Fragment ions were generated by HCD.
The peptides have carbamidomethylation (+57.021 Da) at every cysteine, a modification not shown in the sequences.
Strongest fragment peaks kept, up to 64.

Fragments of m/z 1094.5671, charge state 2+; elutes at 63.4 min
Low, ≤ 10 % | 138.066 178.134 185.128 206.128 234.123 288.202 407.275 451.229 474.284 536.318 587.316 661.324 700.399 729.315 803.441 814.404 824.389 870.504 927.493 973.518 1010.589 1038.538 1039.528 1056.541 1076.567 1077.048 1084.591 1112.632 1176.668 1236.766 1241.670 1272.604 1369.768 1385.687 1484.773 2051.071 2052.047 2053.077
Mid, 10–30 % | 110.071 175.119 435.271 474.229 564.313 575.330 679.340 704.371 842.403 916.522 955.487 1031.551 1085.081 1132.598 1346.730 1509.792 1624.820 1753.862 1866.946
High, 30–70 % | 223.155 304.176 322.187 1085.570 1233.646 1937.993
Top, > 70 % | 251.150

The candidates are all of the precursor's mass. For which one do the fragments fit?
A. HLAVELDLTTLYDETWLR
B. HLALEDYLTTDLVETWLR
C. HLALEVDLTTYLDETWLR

HLALEDYLTTDLVETWLR, labeled B. b and y ions with a match: 11 for A, 28 for B and 15 for C.

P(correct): 99%
Peak labels:
110.071 → immonium H
175.119 → y1
185.128 → int(LA)
223.155 → a2
251.150 → b2
288.202 → y2
304.176 → b3-H2O
322.187 → b3
407.275 → a4
435.271 → b4
474.284 → y3
536.318 → a5
564.313 → b5
575.330 → y4
661.324 → b6-H2O
679.340 → b6
704.371 → y5
803.441 → y6
814.404 → a7
824.389 → b7-H2O
842.403 → b7
916.522 → y7
927.493 → a8
955.487 → b8
1031.551 → y8
1056.541 → b9
1085.570 → precursor-H2O²⁺
1132.598 → y9
1233.646 → y10
1272.604 → b11
1346.730 → y11
1385.687 → b12
1484.773 → b13
1509.792 → y12
1624.820 → y13
1753.862 → y14
1866.946 → y15
1937.993 → y16
2051.071 → y17